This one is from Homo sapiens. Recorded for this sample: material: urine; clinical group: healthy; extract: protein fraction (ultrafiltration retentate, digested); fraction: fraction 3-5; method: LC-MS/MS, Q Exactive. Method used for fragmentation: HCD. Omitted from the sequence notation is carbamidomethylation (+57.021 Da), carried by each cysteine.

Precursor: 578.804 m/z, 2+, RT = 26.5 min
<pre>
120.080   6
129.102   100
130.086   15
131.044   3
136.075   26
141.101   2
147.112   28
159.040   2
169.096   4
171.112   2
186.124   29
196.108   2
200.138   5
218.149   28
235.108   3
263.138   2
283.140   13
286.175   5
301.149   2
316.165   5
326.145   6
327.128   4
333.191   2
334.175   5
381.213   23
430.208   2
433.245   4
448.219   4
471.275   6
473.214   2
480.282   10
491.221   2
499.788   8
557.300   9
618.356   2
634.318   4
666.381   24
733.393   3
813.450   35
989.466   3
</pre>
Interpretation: [Carbamyl]-DGKFSVVYAK
Conf.: 0.99
Modifications: carbamylation on the N-terminus
Elemental formula: C53H81N13O16
Share of listed intensity explained: 88%
Labelled peaks:
ion	m/z
Imm-F	120.080
y1-H2O	129.102
y1-NH3	130.086
a1	131.044
Imm-Y	136.075
y1	147.112
b1	159.040
int(GK)	186.124
y2-H2O	200.138
y2	218.149
int(FS)	235.108
int(VY)	263.138
int(SVV)	286.175
int(FSV-H2O)	316.165
b3-H2O	326.145
b3-NH3	327.128
int(GKF)	333.191
int(FSV)	334.175
y3	381.213
int(FSVV)	433.245
y8^2	471.275
b4-H2O	473.214
y4	480.282
b4	491.221
y9^2	499.788
y6	666.381
y7	813.450